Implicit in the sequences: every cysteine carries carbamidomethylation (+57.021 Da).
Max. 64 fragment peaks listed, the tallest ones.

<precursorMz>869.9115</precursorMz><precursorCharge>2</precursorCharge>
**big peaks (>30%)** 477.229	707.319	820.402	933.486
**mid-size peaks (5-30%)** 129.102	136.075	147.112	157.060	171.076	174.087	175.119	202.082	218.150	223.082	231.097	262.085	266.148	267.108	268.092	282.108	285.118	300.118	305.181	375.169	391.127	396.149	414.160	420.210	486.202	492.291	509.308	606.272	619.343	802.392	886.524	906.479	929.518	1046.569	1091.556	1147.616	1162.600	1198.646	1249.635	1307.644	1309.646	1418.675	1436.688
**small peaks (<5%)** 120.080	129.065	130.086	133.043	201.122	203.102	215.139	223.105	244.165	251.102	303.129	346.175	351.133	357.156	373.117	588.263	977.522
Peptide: NSTECTLILTEGDSAK
Est. probability: 99%
Monoisotopic mass: 1737.8091 Da
Mass error: -0.4 ppm
Intensity explained: 72%
Cleavages seen: 14 of 15
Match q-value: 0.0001
Protein match: DNA topoisomerase 2-alpha (TOP2A, P11388)
Protein positions: 451-466
Taxon: Homo sapiens
Peaks accounted for: 129.102 y1-H2O; 130.086 y1-NH3; 133.043 imm C(cam); 147.112 y1; 174.087 a2; 201.122 y2-NH3; 202.082 b2; 203.102 internal-TE-CO; 215.139 internal-TL; 218.150 y2; 231.097 internal-TE; 262.085 internal-CT; 285.118 b3-H2O; 303.129 b3; 305.181 y3; 357.156 internal-CTL-H2O; 373.117 internal-TEC-H2O; 375.169 internal-CTL; 391.127 internal-TEC; 414.160 b4-H2O; 420.210 y4; 477.229 y5; 588.263 y6-H2O; 606.272 y6; 707.319 y7; 802.392 y8-H2O; 820.402 y8; 933.486 y9; 1046.569 y10; 1147.616 y11; 1307.644 y12; 1418.675 y13-H2O; 1436.688 y13

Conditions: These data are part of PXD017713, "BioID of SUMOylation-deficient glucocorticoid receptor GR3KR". The sample material stems from Homo sapiens. The proteins underwent trypsin digestion. Spectra were recorded on LTQ Orbitrap Elite using HCD fragmentation.